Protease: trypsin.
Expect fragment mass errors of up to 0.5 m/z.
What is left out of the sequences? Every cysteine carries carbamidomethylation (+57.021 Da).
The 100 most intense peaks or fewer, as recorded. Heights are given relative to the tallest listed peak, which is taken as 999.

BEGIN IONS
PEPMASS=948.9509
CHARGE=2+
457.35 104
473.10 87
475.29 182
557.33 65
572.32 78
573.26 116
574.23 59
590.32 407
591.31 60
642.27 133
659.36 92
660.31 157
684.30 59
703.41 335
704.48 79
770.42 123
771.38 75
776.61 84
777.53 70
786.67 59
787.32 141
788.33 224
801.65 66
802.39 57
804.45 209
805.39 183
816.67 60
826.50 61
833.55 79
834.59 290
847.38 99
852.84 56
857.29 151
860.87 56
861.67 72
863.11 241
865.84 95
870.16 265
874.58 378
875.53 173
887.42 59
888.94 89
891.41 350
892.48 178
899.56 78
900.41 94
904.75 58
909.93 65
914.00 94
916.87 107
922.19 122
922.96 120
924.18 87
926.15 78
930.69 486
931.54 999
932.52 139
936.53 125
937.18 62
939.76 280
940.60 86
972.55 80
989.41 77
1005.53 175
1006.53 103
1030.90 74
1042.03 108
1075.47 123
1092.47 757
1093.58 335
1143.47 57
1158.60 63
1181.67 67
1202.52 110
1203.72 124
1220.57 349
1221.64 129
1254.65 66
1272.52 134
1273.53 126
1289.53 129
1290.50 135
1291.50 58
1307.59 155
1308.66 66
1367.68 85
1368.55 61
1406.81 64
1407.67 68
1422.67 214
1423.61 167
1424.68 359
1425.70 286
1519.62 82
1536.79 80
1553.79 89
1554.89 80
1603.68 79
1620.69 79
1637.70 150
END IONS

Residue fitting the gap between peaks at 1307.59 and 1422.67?
The peaks are 115.08 apart, matching aspartate (D) with residue mass 115.03.

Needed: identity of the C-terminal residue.
Leucine or isoleucine [L/I].

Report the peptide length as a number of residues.
Peptide length = 18 residues.

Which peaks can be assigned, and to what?
y(4) 475.29, y(5) +D 590.32, y(6) +L 703.41, y(7) +T 804.45, y(8) +S 891.41, y(9) +N 1005.53, y(10) +S 1092.47, y(11) +Q 1220.57, y(12) +F 1367.68, y(12)++ 684.30, y(13) +G 1424.68, y(14) +E 1553.79, y(15)++ +N 834.59, y(16)++ +A 870.16, b(5) 473.10, b(8) +GFQ 805.39, b(13) 1307.59, b(14) +D 1422.67, b(16) +NT 1637.70, y(5)-H2O 572.32, y(5)-NH3 573.26, y(13)-H2O 1406.81, y(13)-NH3 1407.67, b(7)-H2O 659.36, b(7)-NH3 660.31, b(8)-H2O 787.32, b(8)-NH3 788.33, b(10)-NH3 989.41, b(11)-H2O 1075.47, b(13)-H2O 1289.53, b(13)-NH3 1290.50, b(15)-NH3 1519.62, b(16)-NH3 1620.69, y(5)-NH3 M+1 574.23, y(5) M+1 591.31, y(6) M+1 704.48, y(9) M+1 1006.53, y(10) M+1 1093.58, y(11) M+1 1221.64, b(13)-NH3 M+1 1291.50, b(13) M+1 1308.66, y(12) M+1 1368.55, b(14) M+1 1423.61, y(13) M+1 1425.70, y(14) M+1 1554.89

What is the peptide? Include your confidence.
GTANEGFQSNSTLDNTKL
Conf.: almost certain, 99%
Other contenders: -

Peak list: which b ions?
b5, b8, b13, b14 and b16.

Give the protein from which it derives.
Transporter (A0A8W8KW65), residues 687 to 704; it is shared, with other genes numbering 6.

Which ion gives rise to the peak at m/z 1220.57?
m/z 1220.57 is due to y(11), that is, the last 11 residues (QSNSTLDNTKL), charge 1+.